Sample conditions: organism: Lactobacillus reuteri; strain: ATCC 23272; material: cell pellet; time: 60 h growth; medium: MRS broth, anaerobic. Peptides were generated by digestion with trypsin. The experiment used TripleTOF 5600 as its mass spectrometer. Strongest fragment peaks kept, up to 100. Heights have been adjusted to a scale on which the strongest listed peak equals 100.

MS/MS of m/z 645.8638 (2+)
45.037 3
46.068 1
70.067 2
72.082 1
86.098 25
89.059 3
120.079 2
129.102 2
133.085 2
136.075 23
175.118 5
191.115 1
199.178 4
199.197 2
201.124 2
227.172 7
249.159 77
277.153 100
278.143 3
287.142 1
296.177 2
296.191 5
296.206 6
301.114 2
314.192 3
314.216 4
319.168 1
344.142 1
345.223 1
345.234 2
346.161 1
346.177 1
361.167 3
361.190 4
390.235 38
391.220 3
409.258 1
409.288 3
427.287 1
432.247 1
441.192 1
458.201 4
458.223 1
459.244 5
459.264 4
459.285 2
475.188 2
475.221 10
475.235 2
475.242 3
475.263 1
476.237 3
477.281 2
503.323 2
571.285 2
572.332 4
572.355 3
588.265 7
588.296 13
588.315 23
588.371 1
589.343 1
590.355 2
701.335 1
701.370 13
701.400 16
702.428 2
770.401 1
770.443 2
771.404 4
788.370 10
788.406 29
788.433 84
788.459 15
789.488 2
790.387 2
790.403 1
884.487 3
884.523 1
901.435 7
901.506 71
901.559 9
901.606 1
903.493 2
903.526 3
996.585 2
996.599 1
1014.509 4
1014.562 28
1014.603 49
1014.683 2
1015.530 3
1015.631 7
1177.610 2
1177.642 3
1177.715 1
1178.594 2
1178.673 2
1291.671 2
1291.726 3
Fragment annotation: {"175.12": "y1 +R", "361.19": "y3 +GE", "475.22": "y4 +N", "588.32": "y5 +I", "701.40": "y6 +I", "788.43": "y7 +S", "901.51": "y8 +L", "1014.60": "y9 +L", "1177.64": "y10 +Y", "589.34": "y10^2", "277.15": "b2 +LY", "390.24": "b3 +L", "503.32": "b4 +L", "590.36": "b5 +S", "287.14": "y2-17", "458.20": "y4-17", "571.29": "y5-17", "770.40": "y7-18", "771.40": "y7-17", "884.49": "y8-17", "996.59": "y9-18", "572.36": "b5-18", "249.16": "a2", "199.18": "LL-28 internal", "201.12": "LS internal", "227.17": "LL internal", "301.11": "NGE internal", "427.29": "LLSI internal", "86.10": "L/I immonium", "136.08": "Y immonium"}
What it could be:
- LYLLSIINGER (0.99)
Mods: none | Molecular formula: C59H99N15O17 | Theoretical neutral mass: 1289.7343 Da | Backbone bonds with an ion: 9 of 10 | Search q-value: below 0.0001 | Protein match: Universal stress protein (Lreu_1290, A5VL23) | Protein's organism: Limosilactobacillus reuteri | Measured neutral mass: 1289.713 Da